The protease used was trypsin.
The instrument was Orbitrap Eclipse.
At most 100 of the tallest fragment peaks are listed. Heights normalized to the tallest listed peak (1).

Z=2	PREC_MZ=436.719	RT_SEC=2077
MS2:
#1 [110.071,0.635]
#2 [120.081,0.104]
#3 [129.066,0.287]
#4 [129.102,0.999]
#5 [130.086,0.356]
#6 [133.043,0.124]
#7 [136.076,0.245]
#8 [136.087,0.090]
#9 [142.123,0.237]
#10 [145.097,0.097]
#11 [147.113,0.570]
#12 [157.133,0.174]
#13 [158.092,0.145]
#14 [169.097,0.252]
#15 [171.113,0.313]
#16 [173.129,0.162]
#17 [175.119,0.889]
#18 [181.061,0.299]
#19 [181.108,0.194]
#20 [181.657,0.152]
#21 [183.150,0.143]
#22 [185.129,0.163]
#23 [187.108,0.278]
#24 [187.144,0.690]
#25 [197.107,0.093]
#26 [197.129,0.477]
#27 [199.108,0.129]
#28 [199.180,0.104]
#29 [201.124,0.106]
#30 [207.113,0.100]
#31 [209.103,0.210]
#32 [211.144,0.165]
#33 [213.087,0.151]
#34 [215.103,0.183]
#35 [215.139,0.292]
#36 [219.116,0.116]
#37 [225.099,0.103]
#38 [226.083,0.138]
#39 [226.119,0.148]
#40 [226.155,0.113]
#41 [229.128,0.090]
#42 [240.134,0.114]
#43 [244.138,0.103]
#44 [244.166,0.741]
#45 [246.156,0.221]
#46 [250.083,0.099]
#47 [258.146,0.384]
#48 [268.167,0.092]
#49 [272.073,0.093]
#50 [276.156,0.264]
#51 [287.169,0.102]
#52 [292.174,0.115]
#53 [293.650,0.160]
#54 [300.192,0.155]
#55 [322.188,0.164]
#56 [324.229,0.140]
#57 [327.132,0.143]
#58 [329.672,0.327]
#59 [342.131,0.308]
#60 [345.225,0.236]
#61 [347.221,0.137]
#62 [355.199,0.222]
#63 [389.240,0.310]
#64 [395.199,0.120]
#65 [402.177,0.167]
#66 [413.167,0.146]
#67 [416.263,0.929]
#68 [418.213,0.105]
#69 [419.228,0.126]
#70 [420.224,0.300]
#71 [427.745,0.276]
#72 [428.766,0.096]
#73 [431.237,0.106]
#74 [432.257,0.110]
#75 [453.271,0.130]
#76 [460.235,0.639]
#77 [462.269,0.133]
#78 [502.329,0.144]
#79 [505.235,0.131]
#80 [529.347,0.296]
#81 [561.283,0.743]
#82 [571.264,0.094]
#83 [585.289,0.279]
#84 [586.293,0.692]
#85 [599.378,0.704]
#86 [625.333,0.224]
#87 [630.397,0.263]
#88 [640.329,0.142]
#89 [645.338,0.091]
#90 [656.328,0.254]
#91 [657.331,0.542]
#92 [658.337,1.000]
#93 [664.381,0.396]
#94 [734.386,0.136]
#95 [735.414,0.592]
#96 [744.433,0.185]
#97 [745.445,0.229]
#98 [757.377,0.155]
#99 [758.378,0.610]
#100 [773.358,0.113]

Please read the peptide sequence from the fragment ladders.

The 2+ precursor at m/z 436.719 corresponds to a neutral mass of 871.423 Da.

For the y series, read from the C-terminus and start from water plus a proton (19.018):
y1 175.119: +156.101 = R
y 460.235: +285.116 = a stretch that the mass alone does not identify
y 561.283: +101.048 = T
y 658.337: +97.054 = P
y 773.358: +115.021 = D
From the final y ion to the full peptide (MH+): 99.07 = V

From these steps alone: VDPT<285.116>R.

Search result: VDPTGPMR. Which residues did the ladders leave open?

GPM accounts for the 285.116 gap (calc. 285.115).
Whole peptide: calculated 871.422 Da, measured 871.423.

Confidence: 99%
Identified fragments: y1-NH3 at 158.092; y1 at 175.119; a2 at 187.108; b2 at 215.103; y6(2+) at 329.672; y4 at 460.235; y5 at 561.283; y6-H2O at 640.329; y6 at 658.337; y7 at 773.358
Likely also present: QNTLAVAR, 2+, precursor 436.75. Ions: y2 at 246.156; y3 at 345.225; y4 at 416.263; y5 at 529.347; y6 at 630.397; y7 at 744.433